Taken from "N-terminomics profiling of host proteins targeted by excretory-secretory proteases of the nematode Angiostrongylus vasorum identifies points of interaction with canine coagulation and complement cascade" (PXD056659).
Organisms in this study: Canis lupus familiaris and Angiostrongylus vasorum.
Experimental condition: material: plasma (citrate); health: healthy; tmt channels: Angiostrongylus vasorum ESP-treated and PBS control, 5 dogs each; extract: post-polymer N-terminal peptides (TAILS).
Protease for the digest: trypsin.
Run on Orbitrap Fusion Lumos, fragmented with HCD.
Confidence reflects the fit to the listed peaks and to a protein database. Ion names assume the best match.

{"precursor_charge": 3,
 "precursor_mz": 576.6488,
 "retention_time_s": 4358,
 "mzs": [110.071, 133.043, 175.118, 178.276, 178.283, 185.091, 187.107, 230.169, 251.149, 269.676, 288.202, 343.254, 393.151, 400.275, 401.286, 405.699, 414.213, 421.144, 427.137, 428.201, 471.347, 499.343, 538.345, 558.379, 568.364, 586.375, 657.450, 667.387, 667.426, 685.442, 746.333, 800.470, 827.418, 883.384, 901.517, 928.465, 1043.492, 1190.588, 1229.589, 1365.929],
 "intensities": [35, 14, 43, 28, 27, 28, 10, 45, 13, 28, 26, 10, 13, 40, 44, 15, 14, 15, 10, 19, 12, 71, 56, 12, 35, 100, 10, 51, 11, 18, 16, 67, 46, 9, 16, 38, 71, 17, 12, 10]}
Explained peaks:
| m/z | ion |
|---|---|
| 586.38 | b4+ |
| 499.34 | b3+ |
| 1043.49 | y8+ |
| 800.47 | b6+ |
| 538.35 | y4+ |
| 667.39 | y5+ |
| 827.42 | y6+ |
| 230.17 | intact tag |
| 401.29 | y3+ |
| 175.12 | y1+ |
| 400.28 | b2+ |
| 928.47 | y7+ |
| 110.07 | immonium H |
| 568.36 | b4-H2O+ |
| 269.68 | y4++ |
| 288.20 | y2+ |
| 685.44 | b5+ |
| 1190.59 | b9+ |
| 901.52 | b7+ |
| 405.70 | y6-NH3++ |
| 414.21 | y6++ |
| 133.04 | immonium C(cam) |
| 251.15 | internal-HI |
| 1229.59 | y10+ |
| 558.38 | a4+ |
| 471.35 | a3+ |
| 667.43 | b5-H2O+ |
| 657.45 | a5+ |
| 343.25 | b1+ |
| 187.11 | internal-VS |
| 427.14 | internal-C(cam)EH |
Proposed peptides:
1) (tmt)-LGVSVDTC(cam)EHILR, probability 99%
Modifications: a TMT 6/10/11-plex tag on the N-terminus and carbamidomethylation on C8; Molecular formula: C71[13C]4H127N20[15N]O23S; Calculated mass: 1726.9239 Da; Mass error: +0.4 ppm; Bond coverage: 12 of 12; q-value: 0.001; Protein match: Complement component C8 beta chain (C8B, A0A8C0LYP7); Location: 396-408; Observed mass: 1726.925 Da; Order not shown by the fragments: none